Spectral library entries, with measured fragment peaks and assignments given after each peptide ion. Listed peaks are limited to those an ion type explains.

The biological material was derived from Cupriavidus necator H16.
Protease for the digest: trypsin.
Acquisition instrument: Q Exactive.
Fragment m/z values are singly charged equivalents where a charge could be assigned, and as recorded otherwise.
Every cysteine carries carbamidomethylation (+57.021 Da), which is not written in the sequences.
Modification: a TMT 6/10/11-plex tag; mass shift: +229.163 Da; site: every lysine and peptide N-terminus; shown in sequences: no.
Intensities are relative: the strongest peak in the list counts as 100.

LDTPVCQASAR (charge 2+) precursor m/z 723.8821
101.072	5	immonium Q
112.088	4	immonium R-17
133.043	4	immonium C(cam)
158.093	5	y1-17
175.120	15	y1
230.171	100	whole tag
246.157	2	y2
315.261	18	a1
343.256	24	b1
458.282	23	b2
531.335	3	a3
559.330	9	b3
755.454	12	b5
888.435	11	y8
915.483	7	b6
989.484	19	y9
1043.544	2	b7
1114.584	2	b8
1272.660	4	b10
Posterior probability: 99%